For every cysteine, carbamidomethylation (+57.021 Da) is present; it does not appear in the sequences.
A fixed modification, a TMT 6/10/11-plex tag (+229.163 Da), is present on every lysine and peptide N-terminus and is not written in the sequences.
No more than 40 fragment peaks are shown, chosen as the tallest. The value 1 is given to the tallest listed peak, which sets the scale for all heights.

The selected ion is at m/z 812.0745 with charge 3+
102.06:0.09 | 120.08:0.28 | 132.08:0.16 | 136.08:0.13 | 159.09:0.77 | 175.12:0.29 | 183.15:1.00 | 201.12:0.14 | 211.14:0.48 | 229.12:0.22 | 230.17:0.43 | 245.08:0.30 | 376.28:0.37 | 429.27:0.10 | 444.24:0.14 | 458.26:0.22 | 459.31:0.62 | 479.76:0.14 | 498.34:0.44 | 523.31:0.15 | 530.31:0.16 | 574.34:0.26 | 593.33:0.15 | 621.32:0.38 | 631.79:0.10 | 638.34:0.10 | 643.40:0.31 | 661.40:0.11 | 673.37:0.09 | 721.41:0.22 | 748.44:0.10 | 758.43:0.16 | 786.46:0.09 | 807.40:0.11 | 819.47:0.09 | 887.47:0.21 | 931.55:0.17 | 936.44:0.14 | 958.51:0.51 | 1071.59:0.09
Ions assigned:
- 376.28: y1 +K
- 523.31: y2 +M[+15.9949]
- 638.34: y3 +D
- 458.26: b2 +NN
- 621.32: b3 +Y
- 807.40: b4 +W
- 936.44: b5 +E
- 459.31: y2-CH4SO
- 574.34: y3-CH4SO
- 721.41: y4-CH4SO
- 931.55: y6-CH4SO
- 593.33: a3
- 102.06: imm E
- 120.08: imm F
- 136.08: imm Y
- 159.09: imm W
- 230.17: tag ion
Best candidate: NNYWEM[+15.9949]WGLPLFDM[+15.9949]K
Probability correct: 0.99
Elemental formula: C108[13C]8H166N22[15N]2O29S2
Monoisotopic mass: 2433.1903 Da
Error: +4.7 ppm
Intensity explained: 46%
Cleavages seen: 7 of 14
Taxon: Emiliania huxleyi
Precursor neutral mass: 2433.202 Da

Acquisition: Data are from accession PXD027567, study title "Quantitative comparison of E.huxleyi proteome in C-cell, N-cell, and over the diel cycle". Sample species: Emiliania huxleyi. The protein sample was treated with trypsin for digestion. Note that the data were acquired on Q Exactive HF with HCD fragmentation.